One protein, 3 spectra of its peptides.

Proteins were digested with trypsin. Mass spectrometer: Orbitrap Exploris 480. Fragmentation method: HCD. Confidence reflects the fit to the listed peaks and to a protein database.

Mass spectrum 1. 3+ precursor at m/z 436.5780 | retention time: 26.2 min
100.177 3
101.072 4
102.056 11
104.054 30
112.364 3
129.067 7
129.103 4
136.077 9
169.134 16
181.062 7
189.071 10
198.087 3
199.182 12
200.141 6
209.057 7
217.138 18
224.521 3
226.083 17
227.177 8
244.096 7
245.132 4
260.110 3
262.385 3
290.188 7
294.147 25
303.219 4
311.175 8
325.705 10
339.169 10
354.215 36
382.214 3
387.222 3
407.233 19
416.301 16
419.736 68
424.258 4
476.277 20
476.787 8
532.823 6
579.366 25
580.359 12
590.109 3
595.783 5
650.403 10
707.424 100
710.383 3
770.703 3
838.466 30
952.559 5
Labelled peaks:
303.22  y2
416.30  y3
579.37  y4
290.19  y4²⁺
650.40  y5
325.71  y5²⁺
707.42  y6
354.22  y6²⁺
838.47  y7
419.74  y7²⁺
476.28  y8²⁺
532.82  y9²⁺
244.10  b2
129.10  y1-H2O
200.14  y3-NH3²⁺
226.08  b2-H2O
339.17  b3-H2O
102.06  a1
101.07  int GA-CO
129.07  int GA
189.07  int MG
199.18  int LL-CO
217.14  int LM-CO
227.18  int LL
245.13  int LM
260.11  int MGA
104.05  imm. M
136.08  imm. Y
Shortlist:
* ENLLMGAYLRK | 0.99

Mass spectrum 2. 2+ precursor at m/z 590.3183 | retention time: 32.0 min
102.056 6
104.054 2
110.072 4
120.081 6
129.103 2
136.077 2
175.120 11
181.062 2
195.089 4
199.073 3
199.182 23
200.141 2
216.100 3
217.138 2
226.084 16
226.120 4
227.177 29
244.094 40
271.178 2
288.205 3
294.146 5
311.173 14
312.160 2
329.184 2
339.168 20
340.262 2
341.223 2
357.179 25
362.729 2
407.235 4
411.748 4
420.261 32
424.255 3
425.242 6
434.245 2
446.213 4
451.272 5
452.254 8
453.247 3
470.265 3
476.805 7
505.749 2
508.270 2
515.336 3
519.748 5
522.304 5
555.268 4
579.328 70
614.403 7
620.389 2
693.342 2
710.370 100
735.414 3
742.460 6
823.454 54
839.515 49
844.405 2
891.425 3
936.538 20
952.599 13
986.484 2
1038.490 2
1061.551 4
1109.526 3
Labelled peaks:
175.12  y1
288.21  y2
451.27  y3
522.30  y4
579.33  y5
710.37  y6
823.45  y7
936.54  y8
244.09  b2
357.18  b3
470.27  b4
271.18  y2-NH3
434.25  y3-NH3
693.34  y6-NH3
226.08  b2-H2O
339.17  b3-H2O
452.25  b4-H2O
102.06  a1
216.10  a2
329.18  a3
341.22  int NLL
104.05  imm. M
136.08  imm. Y
Shortlist:
* ENLLMGAYLR | 0.99
Probably mixed in: LILPQVQVLR, charge 2, m/z 589.89; its peaks: b2 227.18, b3 340.26, y4 515.34, y5 614.40, y6 742.46, y7 839.52, y8 952.60

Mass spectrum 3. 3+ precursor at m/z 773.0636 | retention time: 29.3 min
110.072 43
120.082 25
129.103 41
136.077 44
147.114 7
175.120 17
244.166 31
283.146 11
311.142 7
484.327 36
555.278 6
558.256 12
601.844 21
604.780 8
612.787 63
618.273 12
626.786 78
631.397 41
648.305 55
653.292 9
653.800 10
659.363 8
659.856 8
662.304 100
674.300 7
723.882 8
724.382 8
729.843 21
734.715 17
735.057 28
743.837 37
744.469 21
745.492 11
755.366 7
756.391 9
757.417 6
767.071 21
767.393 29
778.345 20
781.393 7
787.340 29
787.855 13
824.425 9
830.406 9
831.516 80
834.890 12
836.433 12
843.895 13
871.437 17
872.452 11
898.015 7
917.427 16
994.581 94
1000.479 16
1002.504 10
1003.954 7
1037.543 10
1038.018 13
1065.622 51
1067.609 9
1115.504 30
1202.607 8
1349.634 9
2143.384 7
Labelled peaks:
175.12  y1
484.33  y4
631.40  y5
831.52  y7
994.58  y8
1065.62  y9
601.84  y10²⁺
659.36  y11²⁺
723.88  y12²⁺
781.39  y13²⁺
871.44  b8
1000.48  b9
1115.50  b10
558.26  b10²⁺
626.79  b11²⁺
662.30  b12²⁺
743.84  b13²⁺
843.90  b15²⁺
917.43  b16²⁺
618.27  b11-NH3²⁺
653.29  b12-H2O²⁺
653.80  b12-NH3²⁺
778.35  b14-H2O²⁺
834.89  b15-H2O²⁺
767.39  precursor-NH3³⁺
110.07  imm. H
120.08  imm. F
136.08  imm. Y
724.38  y12²⁺ M+1
Shortlist:
* DKAGIRDDEDHAYSLFPVLR | 0.98

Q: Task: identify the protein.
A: ABC transporter ATP-binding protein (C3Y92_10780, A0A4P6I1L5, Solidesulfovibrio carbinolicus).

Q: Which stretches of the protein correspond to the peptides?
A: ENLLMGAYLR (95-104), ENLLMGAYLRK (95-105), DKAGIRDDEDHAYSLFPVLR (106-125).

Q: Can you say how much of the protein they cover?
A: 13% of the sequence (31 out of 235 residues).